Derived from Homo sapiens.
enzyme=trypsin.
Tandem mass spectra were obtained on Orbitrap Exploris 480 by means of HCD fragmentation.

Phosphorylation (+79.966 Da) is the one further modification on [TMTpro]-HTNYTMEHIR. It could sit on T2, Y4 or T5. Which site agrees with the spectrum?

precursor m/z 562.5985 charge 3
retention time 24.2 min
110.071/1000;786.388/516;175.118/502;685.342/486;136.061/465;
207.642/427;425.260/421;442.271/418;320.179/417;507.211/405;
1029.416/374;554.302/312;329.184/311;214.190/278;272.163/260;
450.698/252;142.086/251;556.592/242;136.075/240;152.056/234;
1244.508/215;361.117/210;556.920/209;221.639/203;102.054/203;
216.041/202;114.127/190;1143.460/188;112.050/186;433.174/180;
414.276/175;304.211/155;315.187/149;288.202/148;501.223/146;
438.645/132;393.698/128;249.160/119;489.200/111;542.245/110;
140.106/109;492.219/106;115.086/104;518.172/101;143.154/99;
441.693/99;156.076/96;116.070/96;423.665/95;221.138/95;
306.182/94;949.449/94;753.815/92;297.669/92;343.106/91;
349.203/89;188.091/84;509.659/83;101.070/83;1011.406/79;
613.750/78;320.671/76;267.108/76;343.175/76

Compatible with y(6)^2+ at 393.698, b(4)^2+ at 450.698 and y(6) at 786.388: Y4. Not compatible: T5. It is Y4, and not T2, that fits b(2)^2+ at 272.163, b(3)^2+ at 329.184 and y(7) at 1029.416. The modification is placed on Y4, which gives [TMTpro]-HTNY[Phospho]TMEHIR.

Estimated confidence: secure
Assigned peaks:
ion	m/z
imm H	110.071
y(6)	786.388
y(1)	175.118
y(5)	685.342
y(3)	425.260
b(1)	442.271
b(3)-18^2+	320.179
y(7)	1029.416
y(4)	554.302
b(3)^2+	329.184
b(2)^2+	272.163
b(4)^2+	450.698
precursor-18^3+	556.592
imm Y	136.075
y(9)	1244.508
precursor-17^3+	556.920
b(1)^2+	221.639
imm E	102.054
imm Y(ph)	216.041
y(8)	1143.460
a(1)	414.276
y(2)	288.202
b(5)^2+	501.223
y(6)^2+	393.698
b(5)-18^2+	492.219
b(4)-18^2+	441.693
y(7)-18	1011.406
y(9)-18^2+	613.750
b(3)-17^2+	320.671
int. EH	267.108
y(5)^2+	343.175